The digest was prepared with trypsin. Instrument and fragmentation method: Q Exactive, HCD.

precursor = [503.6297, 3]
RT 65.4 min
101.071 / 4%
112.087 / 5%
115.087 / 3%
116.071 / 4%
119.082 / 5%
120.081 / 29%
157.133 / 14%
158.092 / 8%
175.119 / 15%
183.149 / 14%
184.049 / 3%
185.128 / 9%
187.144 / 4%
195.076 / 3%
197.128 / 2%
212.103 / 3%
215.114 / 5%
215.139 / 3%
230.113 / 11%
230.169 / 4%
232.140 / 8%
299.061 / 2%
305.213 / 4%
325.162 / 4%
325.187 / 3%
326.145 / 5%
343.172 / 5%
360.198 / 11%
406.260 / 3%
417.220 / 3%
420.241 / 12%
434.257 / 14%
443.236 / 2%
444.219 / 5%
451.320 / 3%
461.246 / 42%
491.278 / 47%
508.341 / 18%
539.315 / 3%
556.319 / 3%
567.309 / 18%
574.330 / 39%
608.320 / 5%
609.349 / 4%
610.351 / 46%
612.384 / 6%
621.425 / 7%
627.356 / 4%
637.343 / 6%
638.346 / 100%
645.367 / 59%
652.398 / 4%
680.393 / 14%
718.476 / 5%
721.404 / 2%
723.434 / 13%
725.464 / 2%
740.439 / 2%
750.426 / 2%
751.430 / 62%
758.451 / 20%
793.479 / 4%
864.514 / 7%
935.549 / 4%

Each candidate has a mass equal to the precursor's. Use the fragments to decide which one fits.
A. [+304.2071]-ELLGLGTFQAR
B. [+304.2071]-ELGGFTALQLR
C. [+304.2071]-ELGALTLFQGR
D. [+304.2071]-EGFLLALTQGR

The answer is D, [+304.2071]-EGFLLALTQGR.

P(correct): 99%
Matched peaks: 101.07 Q immonium, 112.09 R-NH3 immonium, 120.08 F immonium, 157.13 internal LA-CO, 158.09 y1-NH3, 175.12 y1, 185.13 internal LA, 187.14 internal LT-CO, 197.13 internal LT-H2O, 212.10 internal TQ-H2O, 215.11 y2-NH3, 215.14 internal LT, 230.11 internal TQ, 232.14 y2, 305.21 whole tag, 343.17 y3-NH3, 360.20 y3, 406.26 a1, 434.26 b1, 443.24 y4-H2O, 444.22 y4-NH3, 461.25 y4, 491.28 b2, 556.32 y5-H2O, 574.33 y5, 610.35 a3, 627.36 y6-H2O, 638.35 b3, 645.37 y6, 723.43 a4, 740.44 y7-H2O, 751.43 b4, 758.45 y7, 864.51 b5, 935.55 b6
Likely interfering peptide: [+304.2071]-DFLIPIGK[+304.2071] (3+, m/z 504.32): 451.32 y1, 508.34 y2, 567.31 b2, 621.43 y3, 680.39 b3, 718.48 y4, 793.48 b4